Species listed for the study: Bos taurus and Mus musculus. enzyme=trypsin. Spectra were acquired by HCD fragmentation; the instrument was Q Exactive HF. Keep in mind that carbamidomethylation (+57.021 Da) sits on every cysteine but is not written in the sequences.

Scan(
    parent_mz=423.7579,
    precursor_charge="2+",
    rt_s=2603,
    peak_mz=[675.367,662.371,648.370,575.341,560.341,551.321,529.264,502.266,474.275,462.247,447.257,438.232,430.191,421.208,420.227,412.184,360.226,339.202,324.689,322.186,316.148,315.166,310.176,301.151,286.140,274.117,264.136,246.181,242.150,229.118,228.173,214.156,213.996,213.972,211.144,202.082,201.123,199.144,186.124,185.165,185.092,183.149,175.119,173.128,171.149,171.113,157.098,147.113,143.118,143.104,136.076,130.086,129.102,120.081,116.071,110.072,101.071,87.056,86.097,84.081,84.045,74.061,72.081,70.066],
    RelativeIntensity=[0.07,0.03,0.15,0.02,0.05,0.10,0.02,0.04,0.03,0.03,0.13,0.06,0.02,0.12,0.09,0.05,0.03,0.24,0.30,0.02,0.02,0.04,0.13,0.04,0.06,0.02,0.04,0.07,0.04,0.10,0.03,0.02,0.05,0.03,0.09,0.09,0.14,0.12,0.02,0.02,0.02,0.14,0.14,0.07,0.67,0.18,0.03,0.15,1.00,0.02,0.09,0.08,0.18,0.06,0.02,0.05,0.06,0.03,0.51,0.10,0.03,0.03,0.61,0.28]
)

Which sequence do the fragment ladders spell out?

Precursor record: m/z 423.7579 | charge 2+ | neutral mass 845.501 Da.

Series: y; read from: C-terminus; start: water plus a proton (19.018):
y1 147.113: +128.095 = K
y2 310.176: +163.063 = Y
y3 438.232: +128.056 = Q
y4 551.321: +113.089 = L/I
y5 648.370: +97.049 = P
The whole peptide (MH+) lies 198.14 above the last y ion, matching maybe V + V

Sequence with mass gaps: <198.14>PLQYK. Leu and Ile weigh the same, so both are written L.

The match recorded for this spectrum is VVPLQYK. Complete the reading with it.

198.14 = VV (calculated 198.137)
The peptide's calculated mass is 845.501 Da.

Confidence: 98%
Annotated peaks:
imm. P	70.066
imm. V	72.081
imm. Q-NH3	84.045
imm. K-NH3	84.081
imm. L/I	86.097
imm. Q	101.071
y1-H2O	129.102
y1-NH3	130.086
imm. Y	136.076
y1	147.113
a2	171.149
internal-PL-CO	183.149
b2	199.144
internal-PL	211.144
internal-LQ-CO	214.156
internal-LQ	242.150
y2	310.176
y5 2+	324.689
internal-PLQ	339.202
y3-NH3	421.208
y3	438.232
internal-PLQY	502.266
y4	551.321
y5	648.370